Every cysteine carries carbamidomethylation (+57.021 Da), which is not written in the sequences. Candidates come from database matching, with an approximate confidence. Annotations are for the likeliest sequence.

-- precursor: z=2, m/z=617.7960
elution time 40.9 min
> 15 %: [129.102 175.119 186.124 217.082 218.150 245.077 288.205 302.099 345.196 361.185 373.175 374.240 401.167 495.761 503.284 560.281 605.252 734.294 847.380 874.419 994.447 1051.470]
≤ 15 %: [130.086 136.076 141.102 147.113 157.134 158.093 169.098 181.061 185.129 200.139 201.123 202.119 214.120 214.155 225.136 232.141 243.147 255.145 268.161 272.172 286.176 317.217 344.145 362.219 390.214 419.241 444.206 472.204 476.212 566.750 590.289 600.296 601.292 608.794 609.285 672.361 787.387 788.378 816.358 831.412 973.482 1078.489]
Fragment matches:
175.12 → y1
272.17 → y2
419.24 → y3
345.20 → y5²⁺
495.76 → y8²⁺
560.28 → y9²⁺
245.08 → b2
344.15 → b3
158.09 → y1-NH3
255.15 → y2-NH3
672.36 → y5-NH3
787.39 → y6-NH3
874.42 → y7-NH3
973.48 → y8-NH3
217.08 → a2
608.79 → parent-H2O²⁺
609.29 → parent-NH3²⁺
Proposed sequence: DEVSDNRFPR (0.99)
Modifications: none | Bonds covered: 7 of 9 | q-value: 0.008 | Precursor neutral mass: 1233.577 Da

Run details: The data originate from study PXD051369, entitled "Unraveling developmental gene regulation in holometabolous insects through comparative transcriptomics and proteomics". The sample is from Bombyx mori. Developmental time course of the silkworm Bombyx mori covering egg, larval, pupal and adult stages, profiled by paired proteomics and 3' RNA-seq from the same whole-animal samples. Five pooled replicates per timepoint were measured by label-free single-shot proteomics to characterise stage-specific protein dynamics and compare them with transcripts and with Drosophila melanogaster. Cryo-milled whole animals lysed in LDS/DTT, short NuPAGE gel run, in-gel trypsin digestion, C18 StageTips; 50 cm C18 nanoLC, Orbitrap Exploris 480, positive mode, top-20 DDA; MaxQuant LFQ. Sample details: material: whole animal; time: egg, freshly laid (white); stage: egg. The sample was digested using trypsin. The fragmentation method was HCD, and the measurements were made on Orbitrap Exploris 480.